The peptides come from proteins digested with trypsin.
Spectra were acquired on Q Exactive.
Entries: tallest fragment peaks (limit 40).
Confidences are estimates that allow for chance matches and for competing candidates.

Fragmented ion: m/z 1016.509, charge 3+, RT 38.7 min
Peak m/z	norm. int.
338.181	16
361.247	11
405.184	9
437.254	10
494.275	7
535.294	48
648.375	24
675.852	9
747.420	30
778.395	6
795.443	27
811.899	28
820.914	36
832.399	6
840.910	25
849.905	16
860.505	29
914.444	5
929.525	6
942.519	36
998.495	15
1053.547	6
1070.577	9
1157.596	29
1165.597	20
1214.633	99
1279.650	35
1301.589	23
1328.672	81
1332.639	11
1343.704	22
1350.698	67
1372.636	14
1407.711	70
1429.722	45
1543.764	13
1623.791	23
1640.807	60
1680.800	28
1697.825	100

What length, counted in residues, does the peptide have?
29 residues long.

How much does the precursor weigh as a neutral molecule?
3046.505 Da, where the mass equals 3 times (m/z − 1.00728).

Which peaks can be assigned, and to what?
[(1697.825, "y15"), (1214.633, "y10"), (1328.672, "y11"), (1407.711, "b15"), (1350.698, "b14"), (1640.807, "y14"), (535.294, "y4"), (1429.722, "y12"), (820.914, "y14^2"), (942.519, "y7"), (1279.650, "b13"), (747.420, "b8"), (1157.596, "y9"), (860.505, "b9"), (1680.800, "y15-NH3"), (811.899, "y14-H2O^2"), (795.443, "y6"), (840.910, "y15-NH3^2"), (648.375, "y5"), (1623.791, "y14-NH3"), (1343.704, "b15-CH4SO"), (1165.597, "b12"), (338.181, "b3"), (1543.764, "y13"), (361.247, "y3"), (437.254, "b4"), (675.852, "b14^2"), (1070.577, "y8"), (494.275, "b5"), (1053.547, "y8-NH3"), (929.525, "b10-H2O")]

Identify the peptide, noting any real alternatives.
#1 LSHVGPGVLSM(+15.99)ANAGPNTNGSQFFIC(+71.04)TIK | 0.90

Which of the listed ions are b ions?
b3, b4, b5, b8, b9, b12, b13, b14 and b15.

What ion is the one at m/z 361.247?
The annotation at m/z 361.247 is y3, which stands for the last 3 residues (TIK), charge 1+.

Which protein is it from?
Photosynthetic NDH subunit of lumenal location 5, chloroplastic (PNSL5, Q9ASS6), residues 179 to 207.